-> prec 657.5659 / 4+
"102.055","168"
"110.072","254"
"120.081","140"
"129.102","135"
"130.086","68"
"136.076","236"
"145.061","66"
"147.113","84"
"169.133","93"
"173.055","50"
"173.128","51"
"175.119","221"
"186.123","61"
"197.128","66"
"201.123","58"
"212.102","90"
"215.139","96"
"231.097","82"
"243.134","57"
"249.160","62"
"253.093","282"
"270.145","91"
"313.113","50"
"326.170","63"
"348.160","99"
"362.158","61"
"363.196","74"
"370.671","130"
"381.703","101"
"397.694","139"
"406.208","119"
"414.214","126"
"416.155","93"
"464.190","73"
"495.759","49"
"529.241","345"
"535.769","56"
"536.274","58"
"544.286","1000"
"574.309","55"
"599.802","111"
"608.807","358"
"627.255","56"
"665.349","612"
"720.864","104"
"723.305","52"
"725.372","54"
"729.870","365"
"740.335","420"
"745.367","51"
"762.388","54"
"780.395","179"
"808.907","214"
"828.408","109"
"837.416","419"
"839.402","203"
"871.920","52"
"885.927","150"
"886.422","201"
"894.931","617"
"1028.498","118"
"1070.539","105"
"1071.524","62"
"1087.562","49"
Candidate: LYHDPNVN(deam)GGTELEPVEGNPYRR
Confidence: 99%
Also possible: none found
Mods: deamidation on N8 | Error: -2.5 ppm | Matched intensity: 86% | Bond coverage: 14 of 22 | Protein match: Nuclear pore complex protein Nup107 (NUP107, P57740) | Location: 383-405 | Organism: Homo sapiens
Peak assignments: 544.286 [y9 2+], 894.931 [y16 2+], 665.349 [y11 2+], 740.335 [b6], 837.416 [y15 2+], 729.870 [y12 2+], 608.807 [y10 2+], 529.241 [b4], 253.093 [internal HD], 110.072 [immonium H], 136.076 [immonium Y], 175.119 [y1], 808.907 [y14 2+], 839.402 [b7], 886.422 [y16-NH3 2+], 780.395 [y13 2+], 102.055 [immonium E], 885.927 [y16-H2O 2+], 370.671 [b6 2+], 414.214 [b3], 406.208 [y10 3+], 599.802 [y10-H2O 2+], 828.408 [y15-H2O 2+], 1070.539 [y9-NH3], 720.864 [y12-H2O 2+], 381.703 [y6 2+], 215.139 [internal EL-CO], 416.155 [internal YHD], 169.133 [internal PV-CO], 212.102 [internal PN], 231.097 [internal TE], 363.196 [y9 3+], 464.190 [internal HDPN], 197.128 [internal PV], 145.061 [internal N(deam)G-CO], 326.170 [internal EPV], 249.160 [a2], 362.158 [b6-NH3 2+], 536.274 [y9-NH3 2+ isotope], 243.134 [internal EL], 535.769 [y9-NH3 2+], 574.309 [y4-NH3], 723.305 [b6-NH3], 745.367 [y6-NH3], 173.055 [internal N(deam)G], 495.759 [y8 2+], 1087.562 [y9]

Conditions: The sample was taken from Homo sapiens. Sample details: material: formalin-fixed paraffin-embedded tumor tissue; clinical group: diffuse large B-cell lymphoma; mixed: patient tumor and super-SILAC cell line standard; extract: tryptic peptides, strong anion exchange fractionation. The peptides result from digestion with trypsin. Dissociation method: HCD.